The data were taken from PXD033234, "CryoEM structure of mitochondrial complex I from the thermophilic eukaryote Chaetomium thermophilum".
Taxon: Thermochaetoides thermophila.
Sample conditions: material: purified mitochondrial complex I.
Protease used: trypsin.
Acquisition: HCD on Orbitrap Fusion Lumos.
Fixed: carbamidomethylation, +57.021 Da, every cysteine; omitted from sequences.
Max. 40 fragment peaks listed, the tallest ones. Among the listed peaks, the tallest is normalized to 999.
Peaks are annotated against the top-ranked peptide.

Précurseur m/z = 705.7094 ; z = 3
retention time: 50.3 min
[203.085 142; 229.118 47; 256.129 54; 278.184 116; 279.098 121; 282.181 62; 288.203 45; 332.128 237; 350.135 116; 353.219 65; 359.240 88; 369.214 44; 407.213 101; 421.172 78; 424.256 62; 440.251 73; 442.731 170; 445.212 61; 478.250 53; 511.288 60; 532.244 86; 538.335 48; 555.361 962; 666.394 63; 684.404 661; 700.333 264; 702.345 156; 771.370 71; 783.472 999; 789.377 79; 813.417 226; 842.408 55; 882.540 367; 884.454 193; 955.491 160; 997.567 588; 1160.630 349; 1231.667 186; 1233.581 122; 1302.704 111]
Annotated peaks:
ion	m/z
b2+	203.085
int(VE)	229.118
int(SPA)	256.129
y5++	278.184
int(YD)	279.098
int(PAL)	282.181
y2+	288.203
b3+	332.128
int(AYD)	350.135
int(PALA)	353.219
y3+	359.240
int(ISPA)	369.214
int(AAYD)	421.172
int(PALAA)	424.256
b4+	445.212
b5+	532.244
y5-NH3+	538.335
y5+	555.361
y6-H2O+	666.394
y6+	684.404
b7+	700.333
y7+	783.472
b8+	813.417
y8+	882.540
b9+	884.454
b10+	955.491
y9+	997.567
y10+	1160.630
y11+	1231.667
b12+	1233.581
y12+	1302.704
Top hit: MAEISPALAAYDVVEPVALR
Estimated confidence: very high, 99%
Mods: none; Formula: C95H155N23O29S; Monoisotopic mass: 2114.1082 Da; Mass error: -0.9 ppm; Intensity explained: 89%; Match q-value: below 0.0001; Organism: Chaetomium thermophilum; Residues the ladder does not order: M1-A2, P6-A7, P16-V17, L19-R20